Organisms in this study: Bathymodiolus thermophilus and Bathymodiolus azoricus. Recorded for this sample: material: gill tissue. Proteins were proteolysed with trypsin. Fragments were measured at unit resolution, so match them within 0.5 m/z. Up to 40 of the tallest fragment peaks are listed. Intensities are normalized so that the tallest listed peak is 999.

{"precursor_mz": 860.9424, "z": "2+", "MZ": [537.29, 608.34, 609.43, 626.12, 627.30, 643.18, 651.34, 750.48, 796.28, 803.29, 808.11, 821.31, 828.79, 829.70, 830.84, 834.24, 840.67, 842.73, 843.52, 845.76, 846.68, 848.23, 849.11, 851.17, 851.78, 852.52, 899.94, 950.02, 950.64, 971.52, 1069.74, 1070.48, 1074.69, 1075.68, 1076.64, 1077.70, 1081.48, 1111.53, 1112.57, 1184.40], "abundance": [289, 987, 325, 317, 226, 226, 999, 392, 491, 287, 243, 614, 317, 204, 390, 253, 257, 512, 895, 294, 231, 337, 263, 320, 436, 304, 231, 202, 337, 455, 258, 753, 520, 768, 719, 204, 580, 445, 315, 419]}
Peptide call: VLNLSIMEAVNNM[Oxidation]TR
ID confidence: 90%
Molecular formula: C71H125N21O24S2; Cleavages seen: 6 of 14; Measured neutral mass: 1719.870 Da
Peak labels:
- 537.29: y4
- 651.34: y5
- 750.48: y6
- 803.29: y7-H2O
- 821.31: y7
- 851.78: parent-H2O++
- 950.64: y8
- 971.52: b9
- 1070.48: b10
- 1081.48: y9